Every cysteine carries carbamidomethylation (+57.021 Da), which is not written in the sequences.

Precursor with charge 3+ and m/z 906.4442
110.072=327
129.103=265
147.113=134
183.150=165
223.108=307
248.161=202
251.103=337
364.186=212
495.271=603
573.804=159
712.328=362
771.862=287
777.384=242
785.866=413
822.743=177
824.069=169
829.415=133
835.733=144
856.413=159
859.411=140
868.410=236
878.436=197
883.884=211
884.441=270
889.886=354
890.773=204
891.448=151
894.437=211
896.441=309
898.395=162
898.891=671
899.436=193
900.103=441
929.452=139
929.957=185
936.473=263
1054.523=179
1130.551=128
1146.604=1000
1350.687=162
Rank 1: SYLMNHLAGQNHGFPLGSTVQSETK selected as M+1
Confidence: strong
Next best: none found
Modifications: none | Formula: C118H182N34O38S | Theoretical neutral mass: 2715.3075 Da | Bond coverage: 10 of 24 | Protein: Guanylate-binding protein 6 (GBP6, Q6ZN66) | Protein positions: 52-76 | Species: Homo sapiens | Neutral mass: 2716.311 Da (M+1 peak) | Order not fixed by the main ion series: S1-Y2, M4-N5, H6-L7, A8-H12, P15-L16, G17-E23
Ion assignments:
- Imm-H, 110.072
- y_1-H2O, 129.103
- y_1, 147.113
- a_2, 223.108
- y_2, 248.161
- b_2, 251.103
- b_3, 364.186
- y_11++, 573.804
- b_13++, 712.328
- b_14++, 785.866
- y_23+++, 822.743
- y_16-H2O++, 856.413
- b_7, 859.411
- precursor-H2O+++, 900.103
- y_18++, 929.452
- y_18++ iso1, 929.957
- y_9, 936.473
- y_20++, 1054.523
- y_11, 1146.604
- y_13, 1350.687

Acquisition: Species sampled: Homo sapiens. Digest: trypsin. Fragmentation method: HCD.